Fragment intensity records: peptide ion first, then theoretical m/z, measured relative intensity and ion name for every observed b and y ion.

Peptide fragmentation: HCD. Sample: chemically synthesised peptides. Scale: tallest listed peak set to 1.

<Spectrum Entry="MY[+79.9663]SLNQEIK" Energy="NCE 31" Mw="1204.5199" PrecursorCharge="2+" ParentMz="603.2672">
<m_z>147.113 260.197 375.077 389.239 462.109 517.298 575.194 631.341 689.236 744.425 817.295 831.457 946.338 1074.487</m_z>
<h>0.260 0.210 0.580 0.080 0.260 0.100 0.070 0.330 0.080 0.160 0.080 1.000 0.080 0.590</h>
<ion>"y1" "y2" "b2" "y3" "b3" "y4" "b4" "y5" "b5" "y6" "b6" "y7" "b7" "y8"</ion>
</Spectrum>

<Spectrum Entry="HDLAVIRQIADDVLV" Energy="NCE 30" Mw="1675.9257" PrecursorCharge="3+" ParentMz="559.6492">
<m_z>118.086 231.170 253.093 366.177 437.214 467.267 523.809 536.283 616.841 674.354 723.889 780.431 1347.702</m_z>
<h>0.110 0.120 0.090 0.030 0.030 0.020 0.060 0.030 0.060 1.000 0.310 0.030 0.030</h>
<ion>"y1" "y2" "b2" "b3" "b4" "b8²⁺" "b9²⁺" "b5" "b11²⁺" "b12²⁺" "b13²⁺" "b14²⁺" "b12"</ion>
</Spectrum>

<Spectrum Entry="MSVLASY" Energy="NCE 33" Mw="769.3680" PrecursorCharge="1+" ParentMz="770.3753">
<m_z>182.081 219.080 269.113 318.148 340.150 431.232 453.234 502.269</m_z>
<h>0.185 0.444 0.500 1.000 0.074 0.259 0.056 0.074</h>
<ion>"y1" "b2" "y2" "b3" "y3" "b4" "y4" "b5"</ion>
</Spectrum>

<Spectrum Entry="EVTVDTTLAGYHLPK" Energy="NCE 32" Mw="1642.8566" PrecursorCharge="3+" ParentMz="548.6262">
<m_z>147.113 229.118 244.166 329.190 330.166 357.250 357.700 393.219 449.761 494.309 500.285 550.809 608.322 657.372 657.856 708.380 714.393 785.430 898.515 999.562 1100.610 1215.637</m_z>
<h>0.065 0.195 0.662 0.013 0.052 0.182 0.052 0.234 0.117 0.104 0.169 0.208 0.896 0.104 0.247 0.260 0.662 1.000 0.390 0.221 0.091 0.234</h>
<ion>"y1" "b2" "y2" "y5²⁺" "b3" "y3" "y6²⁺" "y7²⁺" "y8²⁺" "y4" "y9²⁺" "y10²⁺" "y11²⁺" "y5" "y12²⁺" "y13²⁺" "y6" "y7" "y8" "y9" "y10" "y11"</ion>
</Spectrum>

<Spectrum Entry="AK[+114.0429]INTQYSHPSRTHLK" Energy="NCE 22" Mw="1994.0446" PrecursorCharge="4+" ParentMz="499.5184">
<m_z>147.113 314.182 321.682 385.711 409.219 419.748 427.266 451.906 467.243 485.588 488.278 499.923 523.602 531.794 541.309 561.297 579.289 613.325 616.987 642.010 642.357 677.355 727.879 770.416 784.900 838.489</m_z>
<h>0.040 0.120 0.080 0.050 0.040 0.070 0.040 0.030 0.030 0.110 0.120 0.780 0.060 0.270 0.080 0.240 0.080 1.000 0.050 0.040 0.100 0.160 0.110 0.090 0.040 0.030</h>
<ion>"y1" "b2" "b5²⁺" "b6²⁺" "y10³⁺" "y7²⁺" "b3" "y11³⁺" "b7²⁺" "y12³⁺" "y8²⁺" "b12³⁺" "y13³⁺" "y9²⁺" "b4" "y14³⁺" "b9²⁺" "y10²⁺" "b15³⁺" "y15³⁺" "b5" "y11²⁺" "y12²⁺" "b6" "y13²⁺" "y7"</ion>
</Spectrum>

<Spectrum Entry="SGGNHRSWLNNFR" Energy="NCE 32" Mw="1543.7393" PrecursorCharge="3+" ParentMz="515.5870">
<m_z>145.061 175.119 202.082 305.146 322.187 348.662 436.230 441.702 453.184 468.738 498.244 546.789 550.273 555.265 609.285 612.287 615.318 663.357 672.339 696.317 700.850 729.361 849.437 882.397 936.469</m_z>
<h>0.320 0.430 0.110 0.150 0.110 0.090 0.210 0.250 0.030 0.070 0.200 0.400 0.990 0.070 0.050 0.140 0.900 0.500 0.400 0.090 1.000 0.970 0.150 0.050 0.220</h>
<ion>"b2" "y1" "b3" "b6²⁺" "y2" "b7²⁺" "y3" "b8²⁺" "b5" "y7²⁺" "b9²⁺" "y8²⁺" "y4" "b10²⁺" "b6" "b11²⁺" "y9²⁺" "y5" "y10²⁺" "b7" "y11²⁺" "y12²⁺" "y6" "b8" "y7"</ion>
</Spectrum>